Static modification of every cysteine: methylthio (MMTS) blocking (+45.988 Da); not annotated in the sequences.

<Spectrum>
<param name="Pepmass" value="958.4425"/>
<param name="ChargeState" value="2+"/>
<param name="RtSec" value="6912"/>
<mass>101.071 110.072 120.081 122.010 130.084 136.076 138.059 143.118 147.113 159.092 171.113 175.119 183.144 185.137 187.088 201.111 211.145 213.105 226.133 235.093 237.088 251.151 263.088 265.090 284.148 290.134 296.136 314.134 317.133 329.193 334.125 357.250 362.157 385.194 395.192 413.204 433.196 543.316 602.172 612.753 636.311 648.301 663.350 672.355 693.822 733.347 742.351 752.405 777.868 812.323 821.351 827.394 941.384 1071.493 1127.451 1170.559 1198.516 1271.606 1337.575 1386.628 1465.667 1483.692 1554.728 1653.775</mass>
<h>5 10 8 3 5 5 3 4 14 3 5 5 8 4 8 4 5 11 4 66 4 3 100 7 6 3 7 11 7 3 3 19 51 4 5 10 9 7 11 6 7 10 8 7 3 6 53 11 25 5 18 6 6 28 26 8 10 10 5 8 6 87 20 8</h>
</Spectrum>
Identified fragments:
y1 +K	147.11
y3 +PI	357.25
y5 +GE	543.32
y6 +E	672.36
y7 +C	821.35
y9 +IH	1071.49
y10 +V	1170.56
y11 +T	1271.61
y11 2+	636.31
y12 +D	1386.63
y12 2+	693.82
y13 +P	1483.69
y13 2+	742.35
y14 +A	1554.73
y14 2+	777.87
y15 +V	1653.78
y15 2+	827.39
b2 +CI	263.09
b3 +V	362.16
b4 +A	433.20
y1-NH3	130.08
y8-NH3	941.38
y13-H2O	1465.67
y13-H2O 2+	733.35
a1	122.01
a2	235.09
VA-CO internal	143.12
VA internal	171.11
PI internal	211.15
IH internal	251.15
PDT internal	314.13
PDTV internal	413.20
PDTVIH internal	663.35
immonium H	110.07
Best candidate: CIVAPDTVIHCEGEPIK - 0.99
Precursor error: -0.4 ppm
Backbone bonds with an ion: 12 of 16
Specificity: one end was not made by the enzyme

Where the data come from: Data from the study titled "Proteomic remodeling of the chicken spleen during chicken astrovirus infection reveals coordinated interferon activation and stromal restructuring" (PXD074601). The sample material stems from Gallus gallus. Experimental condition: strain: specific-pathogen-free White Leghorn; material: spleen; time: 4 days post-infection. Protease: trypsin. The measurements were made on Q Exactive.